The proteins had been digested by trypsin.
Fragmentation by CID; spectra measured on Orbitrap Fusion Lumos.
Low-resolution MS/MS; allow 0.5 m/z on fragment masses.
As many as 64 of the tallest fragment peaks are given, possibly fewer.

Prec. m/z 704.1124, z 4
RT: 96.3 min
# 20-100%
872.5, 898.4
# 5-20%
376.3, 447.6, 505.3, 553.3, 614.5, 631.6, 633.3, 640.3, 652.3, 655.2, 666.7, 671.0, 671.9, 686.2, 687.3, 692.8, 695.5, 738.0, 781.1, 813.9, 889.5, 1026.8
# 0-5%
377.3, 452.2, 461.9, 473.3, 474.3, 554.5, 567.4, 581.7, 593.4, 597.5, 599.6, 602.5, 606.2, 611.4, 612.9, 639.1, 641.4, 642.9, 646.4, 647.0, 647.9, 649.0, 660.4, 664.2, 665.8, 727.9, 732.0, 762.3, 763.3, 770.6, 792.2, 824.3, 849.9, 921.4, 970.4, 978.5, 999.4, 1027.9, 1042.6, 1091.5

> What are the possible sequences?
(tmt)-LPISDS(ph)PPDTQEIHVIEQEK(tmt)
Confidence: high, 90%
Alternative assignments: (tmt)-LPIS(ph)DSPPDTQEIHVIEQEK(tmt) (very low, 5%)
Same sequence; the site is what is uncertain.

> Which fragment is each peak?
376.3 y1, 377.3 y1 M+1, 505.3 y2, 553.3 b3, 631.6 y14^3, 633.3 y3, 640.3 b4, 641.4 b4 M+1, 762.3 y4, 898.4 y13^2, 1026.8 b16^2

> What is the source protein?
Protein ELYS (AHCTF1, Q8WYP5), residues 1508 to 1527.

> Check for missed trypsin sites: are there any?
No missed cleavages.

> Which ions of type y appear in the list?
y1, y2, y3, y4, y13 and y14.